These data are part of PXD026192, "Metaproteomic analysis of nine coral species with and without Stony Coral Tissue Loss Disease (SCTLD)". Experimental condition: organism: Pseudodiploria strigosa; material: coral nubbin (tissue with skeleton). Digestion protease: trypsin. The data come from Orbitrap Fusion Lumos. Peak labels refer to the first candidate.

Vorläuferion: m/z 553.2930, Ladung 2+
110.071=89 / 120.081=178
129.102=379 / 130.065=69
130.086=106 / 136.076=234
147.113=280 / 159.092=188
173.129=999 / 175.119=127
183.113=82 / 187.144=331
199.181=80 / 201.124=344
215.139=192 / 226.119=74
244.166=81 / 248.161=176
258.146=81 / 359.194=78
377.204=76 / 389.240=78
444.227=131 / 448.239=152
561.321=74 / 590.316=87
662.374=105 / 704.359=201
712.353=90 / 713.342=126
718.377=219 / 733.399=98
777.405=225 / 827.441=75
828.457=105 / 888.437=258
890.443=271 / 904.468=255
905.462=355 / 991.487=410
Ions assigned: y1 at 147.113, y2 at 248.161, y3 at 377.204, y4 at 448.239, y5 at 561.321, y6 at 662.374, y7 at 777.405, y8 at 905.462, b2 at 201.124, y1-H2O at 129.102, y1-NH3 at 130.086, y3-H2O at 359.194, y8-NH3 at 888.437, y8-H2O^2+ at 444.227, b2-H2O at 183.113, b7-NH3 at 712.353, a2 at 173.129, internal TL-CO at 187.144, internal TL at 215.139
Ranking:
* SLQDTLAETK | confident, 99%
Mass error: +4.7 ppm | Matched intensity: 59% | Cleavages seen: 8 of 9